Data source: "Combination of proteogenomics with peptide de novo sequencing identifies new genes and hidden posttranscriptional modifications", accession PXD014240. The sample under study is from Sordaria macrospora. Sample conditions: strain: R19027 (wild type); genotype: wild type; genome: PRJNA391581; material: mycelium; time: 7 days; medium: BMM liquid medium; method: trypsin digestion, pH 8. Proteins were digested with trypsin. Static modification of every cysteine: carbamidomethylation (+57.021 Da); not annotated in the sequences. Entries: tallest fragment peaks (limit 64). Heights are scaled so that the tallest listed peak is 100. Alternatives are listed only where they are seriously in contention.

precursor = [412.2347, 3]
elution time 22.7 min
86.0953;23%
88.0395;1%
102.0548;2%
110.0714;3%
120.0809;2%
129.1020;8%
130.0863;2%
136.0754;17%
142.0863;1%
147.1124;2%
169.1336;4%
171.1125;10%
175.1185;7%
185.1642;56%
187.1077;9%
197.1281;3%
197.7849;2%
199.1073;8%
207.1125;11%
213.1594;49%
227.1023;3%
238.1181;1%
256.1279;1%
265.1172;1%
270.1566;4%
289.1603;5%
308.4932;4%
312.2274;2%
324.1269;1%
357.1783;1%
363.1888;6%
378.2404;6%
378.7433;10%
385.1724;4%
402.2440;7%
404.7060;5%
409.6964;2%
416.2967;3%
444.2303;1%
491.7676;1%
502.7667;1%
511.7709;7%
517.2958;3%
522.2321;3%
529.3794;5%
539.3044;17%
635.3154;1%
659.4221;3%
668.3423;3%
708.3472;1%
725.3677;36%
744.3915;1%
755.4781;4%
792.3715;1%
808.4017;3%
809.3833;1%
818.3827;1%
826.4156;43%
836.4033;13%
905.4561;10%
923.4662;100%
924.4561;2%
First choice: VLVPTGEHINR
Certainty: 0.99
Modified residues: none
Matched intensity: 79%
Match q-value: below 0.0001
Species: Sordaria macrospora
Neutral mass: 1233.682 Da
Order taken from the database: V1-L2
Identified fragments:
L/I immonium	86.10
E immonium	102.05
H immonium	110.07
int(VP-CO)	169.13
int(PT-CO)	171.11
y1	175.12
a2	185.16
int(VP)	197.13
int(PT)	199.11
b2	213.16
int(PTG-H2O)	238.12
int(PTG)	256.13
y4^2	270.16
y2	289.16
y8^3	308.49
b3	312.23
int(GEH)	324.13
y6^2	363.19
int(PTGE)	385.17
y3	402.24
y7-H2O^2	404.71
y9-H2O^2	502.77
y9^2	511.77
int(PTGEH)	522.23
y4	539.30
int(PTGEHI)	635.32
y5	668.34
y6-NH3	708.35
y6	725.37
y7-H2O	808.40
y7-NH3	809.38
y7	826.42
y8-H2O	905.46
y8	923.47